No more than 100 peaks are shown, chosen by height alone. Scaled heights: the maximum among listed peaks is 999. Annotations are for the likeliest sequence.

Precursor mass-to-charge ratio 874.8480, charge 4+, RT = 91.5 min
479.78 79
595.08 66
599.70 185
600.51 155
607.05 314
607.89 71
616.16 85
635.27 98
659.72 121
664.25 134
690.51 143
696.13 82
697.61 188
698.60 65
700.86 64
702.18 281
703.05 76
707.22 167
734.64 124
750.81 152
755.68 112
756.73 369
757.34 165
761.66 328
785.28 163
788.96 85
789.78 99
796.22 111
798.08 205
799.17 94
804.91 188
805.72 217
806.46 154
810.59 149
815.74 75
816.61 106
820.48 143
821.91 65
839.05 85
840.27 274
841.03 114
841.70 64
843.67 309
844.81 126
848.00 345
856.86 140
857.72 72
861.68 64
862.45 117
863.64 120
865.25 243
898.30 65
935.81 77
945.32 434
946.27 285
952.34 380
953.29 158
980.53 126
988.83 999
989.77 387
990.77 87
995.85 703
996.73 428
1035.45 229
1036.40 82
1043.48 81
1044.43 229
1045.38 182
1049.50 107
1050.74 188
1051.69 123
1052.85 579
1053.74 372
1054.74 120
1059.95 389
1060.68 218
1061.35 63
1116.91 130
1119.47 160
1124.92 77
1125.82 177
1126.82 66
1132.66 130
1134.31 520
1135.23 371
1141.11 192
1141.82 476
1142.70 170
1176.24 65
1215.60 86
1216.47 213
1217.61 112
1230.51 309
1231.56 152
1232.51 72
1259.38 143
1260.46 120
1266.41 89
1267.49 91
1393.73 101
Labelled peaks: none
Match: not identified

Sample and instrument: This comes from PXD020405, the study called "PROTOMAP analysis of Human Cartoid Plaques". The sample comes from Homo sapiens. Conditions of this sample: material: carotid atherosclerotic plaque tissue; clinical group: carotid atherosclerosis; method: SDS-PAGE in-gel tryptic digest, label-free LC-MS/MS; fraction: gel band 9. The peptides come from proteins digested with trypsin. Fragmentation = CID. Expect fragment mass errors of up to 0.5 m/z.